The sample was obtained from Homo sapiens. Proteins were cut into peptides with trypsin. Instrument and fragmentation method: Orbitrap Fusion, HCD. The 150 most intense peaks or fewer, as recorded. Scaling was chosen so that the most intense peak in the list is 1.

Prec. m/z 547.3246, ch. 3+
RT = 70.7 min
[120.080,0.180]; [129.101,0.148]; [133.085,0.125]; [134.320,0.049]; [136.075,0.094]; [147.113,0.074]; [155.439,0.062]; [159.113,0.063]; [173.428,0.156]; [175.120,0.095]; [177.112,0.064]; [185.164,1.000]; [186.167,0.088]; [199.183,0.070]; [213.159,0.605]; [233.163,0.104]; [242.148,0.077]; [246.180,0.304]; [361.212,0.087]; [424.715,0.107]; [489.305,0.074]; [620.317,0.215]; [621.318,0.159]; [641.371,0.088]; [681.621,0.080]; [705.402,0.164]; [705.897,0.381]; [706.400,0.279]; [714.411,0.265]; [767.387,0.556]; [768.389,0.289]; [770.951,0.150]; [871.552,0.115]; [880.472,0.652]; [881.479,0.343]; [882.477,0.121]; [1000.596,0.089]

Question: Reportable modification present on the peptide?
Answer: No, none.

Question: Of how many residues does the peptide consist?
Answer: Length: 15 residues.

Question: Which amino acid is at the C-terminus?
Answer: K = lysine.

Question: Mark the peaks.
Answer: 185.164 -> a2 | 213.159 -> b2 | 705.897 -> y13-NH3++ | 246.180 -> y2 | 706.400 -> y13-NH3++ M+1 | 714.411 -> y13++ | 705.402 -> y13-H2O++ | 770.951 -> y14++ | 129.101 -> y1-H2O | 871.552 -> y8 | 1000.596 -> y9 | 186.167 -> a2 M+1 | 641.371 -> y12-H2O++ | 361.212 -> y3 | 242.148 -> internal IQ | 147.113 -> y1 | 489.305 -> y4

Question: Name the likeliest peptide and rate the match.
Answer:
1. VIQEGLEGLVLKDVK (prob. 0.99)

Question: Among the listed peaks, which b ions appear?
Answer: b2.

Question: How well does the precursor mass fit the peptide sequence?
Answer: By calculation the m/z is 547.3258, which means an error of -2.2 ppm.

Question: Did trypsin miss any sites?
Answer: 1 found, after K12.